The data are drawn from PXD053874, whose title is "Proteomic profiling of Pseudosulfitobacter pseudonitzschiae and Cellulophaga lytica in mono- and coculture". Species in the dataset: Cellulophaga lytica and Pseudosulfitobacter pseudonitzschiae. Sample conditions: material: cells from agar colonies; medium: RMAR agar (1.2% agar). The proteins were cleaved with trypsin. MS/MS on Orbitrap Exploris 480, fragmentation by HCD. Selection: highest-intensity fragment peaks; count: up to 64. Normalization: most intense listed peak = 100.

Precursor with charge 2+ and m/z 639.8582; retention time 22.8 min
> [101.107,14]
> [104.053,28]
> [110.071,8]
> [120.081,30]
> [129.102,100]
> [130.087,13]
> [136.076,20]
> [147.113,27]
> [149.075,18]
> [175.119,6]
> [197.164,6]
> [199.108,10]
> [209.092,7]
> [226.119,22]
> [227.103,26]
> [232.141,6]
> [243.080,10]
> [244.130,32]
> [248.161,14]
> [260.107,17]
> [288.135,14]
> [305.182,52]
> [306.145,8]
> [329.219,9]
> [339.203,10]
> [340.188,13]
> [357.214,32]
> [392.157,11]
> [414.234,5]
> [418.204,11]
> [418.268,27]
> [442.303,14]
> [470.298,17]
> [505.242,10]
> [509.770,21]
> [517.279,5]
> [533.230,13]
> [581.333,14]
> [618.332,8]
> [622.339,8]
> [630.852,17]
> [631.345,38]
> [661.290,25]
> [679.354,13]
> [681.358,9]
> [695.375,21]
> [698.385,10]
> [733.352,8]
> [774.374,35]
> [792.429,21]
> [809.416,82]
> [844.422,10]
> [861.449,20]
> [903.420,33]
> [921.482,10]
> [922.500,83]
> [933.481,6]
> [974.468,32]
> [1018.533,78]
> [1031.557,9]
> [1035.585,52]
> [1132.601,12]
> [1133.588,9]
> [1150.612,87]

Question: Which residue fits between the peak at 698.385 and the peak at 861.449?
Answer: Measured gap 163.064 versus residue mass 163.063: a match to tyrosine (Y).

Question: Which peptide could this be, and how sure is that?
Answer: KDIINNYIGTK
Confidence: 99%

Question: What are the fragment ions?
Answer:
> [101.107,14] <a1>
> [104.053,28] <none>
> [110.071,8] <none>
> [120.081,30] <none>
> [129.102,100] <y1-H2O>
> [130.087,13] <y1-NH3>
> [136.076,20] <imm Y>
> [147.113,27] <y1>
> [149.075,18] <none>
> [175.119,6] <none>
> [197.164,6] <none>
> [199.108,10] <none>
> [209.092,7] <none>
> [226.119,22] <b2-H2O>
> [227.103,26] <b2-NH3>
> [232.141,6] <none>
> [243.080,10] <none>
> [244.130,32] <b2>
> [248.161,14] <y2>
> [260.107,17] <none>
> [288.135,14] <none>
> [305.182,52] <y3>
> [306.145,8] <none>
> [329.219,9] <a3>
> [339.203,10] <b3-H2O>
> [340.188,13] <b3-NH3>
> [357.214,32] <b3>
> [392.157,11] <internal NNY>
> [414.234,5] <none>
> [418.204,11] <none>
> [418.268,27] <y4>
> [442.303,14] <a4>
> [470.298,17] <b4>
> [505.242,10] <internal INNY>
> [509.770,21] <none>
> [517.279,5] <none>
> [533.230,13] <none>
> [581.333,14] <y5>
> [618.332,8] <none>
> [622.339,8] <none>
> [630.852,17] <precursor-H2O(2+)>
> [631.345,38] <precursor-NH3(2+)>
> [661.290,25] <none>
> [679.354,13] <none>
> [681.358,9] <b6-NH3>
> [695.375,21] <y6>
> [698.385,10] <b6>
> [733.352,8] <none>
> [774.374,35] <none>
> [792.429,21] <none>
> [809.416,82] <y7>
> [844.422,10] <b7-NH3>
> [861.449,20] <b7>
> [903.420,33] <none>
> [921.482,10] <none>
> [922.500,83] <y8>
> [933.481,6] <none>
> [974.468,32] <none>
> [1018.533,78] <none>
> [1031.557,9] <b9>
> [1035.585,52] <y9>
> [1132.601,12] <b10>
> [1133.588,9] <y10-NH3>
> [1150.612,87] <y10>

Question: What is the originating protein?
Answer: non-specific protein-tyrosine kinase (Celly_2644, F0R9W6, Cellulophaga lytica), residues 183 to 193.

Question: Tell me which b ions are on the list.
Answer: b2, b3, b4, b6, b7, b9 and b10.

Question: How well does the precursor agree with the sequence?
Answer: That is an error of +3.0 ppm, since the calculated m/z is 639.8563.

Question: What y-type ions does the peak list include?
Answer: y1, y2, y3, y4, y5, y6, y7, y8, y9 and y10.